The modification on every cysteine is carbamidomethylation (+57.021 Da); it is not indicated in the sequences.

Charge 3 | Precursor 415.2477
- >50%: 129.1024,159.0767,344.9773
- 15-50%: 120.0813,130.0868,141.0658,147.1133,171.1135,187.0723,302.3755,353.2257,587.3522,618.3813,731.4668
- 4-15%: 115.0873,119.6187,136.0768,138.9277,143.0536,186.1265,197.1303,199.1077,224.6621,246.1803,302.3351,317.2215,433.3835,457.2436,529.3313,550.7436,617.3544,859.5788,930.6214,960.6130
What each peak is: y1 +K = 147.1133, y2 +V = 246.1803, y3 +A = 317.2215, y6 +STL = 618.3813, y7 +I = 731.4668, y9 +TK = 960.6130, y10^2 +P = 529.3313, y10^3 = 353.2257, b2 +DA = 187.0723, y1-H2O = 129.1024, y1-NH3 = 130.0868, a2 = 159.0767
First choice: DAPTKISTLAVK
Match confidence: 99%
Modifications: none
Molecular formula: C55H98N14O18
Theoretical neutral mass: 1242.7184 Da
Precursor error: +2.3 ppm
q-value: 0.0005
Protein: Cytochrome b-c1 complex subunit 2, mitochondrial (QCR2, P07257)
Residues: 23-34
Taxon: Saccharomyces cerevisiae
Observed mass: 1242.721 Da

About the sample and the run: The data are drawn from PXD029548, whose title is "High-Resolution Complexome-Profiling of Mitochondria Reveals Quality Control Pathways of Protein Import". Sample origin: Saccharomyces cerevisiae. Sample conditions: material: isolated mitochondria; extract: digitonin-solubilised protein complexes, blue native gel slice; fraction: gel slice 113. Proteolysis was carried out with trypsin. The peptides were measured on Orbitrap Exploris 480.